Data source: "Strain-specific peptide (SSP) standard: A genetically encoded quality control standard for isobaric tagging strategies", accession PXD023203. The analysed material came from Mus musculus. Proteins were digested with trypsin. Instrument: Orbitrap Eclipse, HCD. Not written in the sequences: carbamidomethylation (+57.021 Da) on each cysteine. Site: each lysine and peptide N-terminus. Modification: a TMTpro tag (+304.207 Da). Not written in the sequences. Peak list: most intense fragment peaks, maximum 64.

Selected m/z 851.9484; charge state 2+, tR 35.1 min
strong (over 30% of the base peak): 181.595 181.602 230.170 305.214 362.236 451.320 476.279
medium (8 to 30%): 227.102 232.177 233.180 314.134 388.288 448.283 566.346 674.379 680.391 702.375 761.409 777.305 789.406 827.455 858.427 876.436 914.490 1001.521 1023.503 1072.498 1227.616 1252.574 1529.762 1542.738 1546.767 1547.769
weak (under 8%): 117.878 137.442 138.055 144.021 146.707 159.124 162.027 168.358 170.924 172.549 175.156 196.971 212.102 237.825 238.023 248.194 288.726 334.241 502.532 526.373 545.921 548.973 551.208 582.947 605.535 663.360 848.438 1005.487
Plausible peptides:
1. GNPESSFNDK: 99%
PTMs: only the fixed ones
Formula: C61[13C]14H117N15[15N]4O25
Theoretical neutral mass: 1701.8819 Da
Intensity explained: 58%
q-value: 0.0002
What each peak is:
476.28,b(2)
451.32,y(1)
305.21,tag ion
362.24,b(1)
448.28,a(2)
1227.62,y(8)
789.41,b(5)
702.38,b(4)
1252.57,b(9)
914.49,y(5)
680.39,y(3)
876.44,b(6)
566.35,y(2)
858.43,b(6)-H2O
1001.52,y(6)
1023.50,b(7)
761.41,a(5)
674.38,a(4)
314.13,internal-PES
827.46,y(4)
227.10,internal-PE
663.36,y(3)-NH3
848.44,a(6)
1005.49,b(7)-H2O
334.24,a(1)
212.10,internal-NP